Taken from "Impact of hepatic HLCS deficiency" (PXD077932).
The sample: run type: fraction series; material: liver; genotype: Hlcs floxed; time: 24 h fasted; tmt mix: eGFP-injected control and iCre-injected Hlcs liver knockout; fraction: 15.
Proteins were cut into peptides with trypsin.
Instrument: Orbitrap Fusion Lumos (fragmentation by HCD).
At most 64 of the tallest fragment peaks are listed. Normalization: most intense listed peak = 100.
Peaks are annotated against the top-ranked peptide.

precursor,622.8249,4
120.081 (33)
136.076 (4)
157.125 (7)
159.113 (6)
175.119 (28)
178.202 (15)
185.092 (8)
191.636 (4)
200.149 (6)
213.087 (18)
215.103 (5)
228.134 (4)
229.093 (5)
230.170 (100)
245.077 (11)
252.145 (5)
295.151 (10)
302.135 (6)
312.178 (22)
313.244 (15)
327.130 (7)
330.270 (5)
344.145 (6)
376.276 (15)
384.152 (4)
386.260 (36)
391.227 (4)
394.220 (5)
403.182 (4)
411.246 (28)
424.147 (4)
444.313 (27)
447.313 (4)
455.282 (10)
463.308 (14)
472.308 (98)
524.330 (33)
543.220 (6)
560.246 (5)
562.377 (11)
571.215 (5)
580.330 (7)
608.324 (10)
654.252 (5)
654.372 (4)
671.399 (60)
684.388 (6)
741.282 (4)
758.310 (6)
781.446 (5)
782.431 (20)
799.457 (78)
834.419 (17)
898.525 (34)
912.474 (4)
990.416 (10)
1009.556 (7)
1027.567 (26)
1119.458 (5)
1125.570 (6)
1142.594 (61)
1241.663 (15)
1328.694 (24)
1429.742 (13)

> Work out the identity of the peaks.
120.081  immonium F
175.119  y1
185.092  int(PD-CO)
213.087  int(PD)
215.103  int(VD)
228.134  int(VQ)
229.093  int(NGG)
230.170  intact tag
245.077  int(DE)
295.151  y2-NH3
302.135  int(SVD)
312.178  y2
327.130  int(PDN)
344.145  int(VDE)
384.152  int(PDNG)
394.220  y3-NH3
403.182  int(TSVD)
411.246  y3
444.313  a2
455.282  b2-NH3
472.308  b2
524.330  y4
654.372  y5-NH3
671.399  y5
684.388  b4
782.431  y6-NH3
799.457  y6
898.525  y7
912.474  b7
1009.556  y8-H2O
1027.567  y8
1125.570  y9-NH3
1142.594  y9
1241.663  y10
1328.694  y11
1429.742  y12

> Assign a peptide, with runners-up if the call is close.
NK[TMT6plex]PDNGGFTSVDEVQFLVHR (confidence 0.99)

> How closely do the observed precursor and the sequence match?
By calculation the m/z is 622.8250, which means an error of -0.2 ppm.

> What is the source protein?
Histidine ammonia-lyase (Hal, P35492), residues 38 to 57.

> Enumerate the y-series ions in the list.
y1, y2, y3, y4, y5, y6, y7, y8, y9, y10, y11 and y12.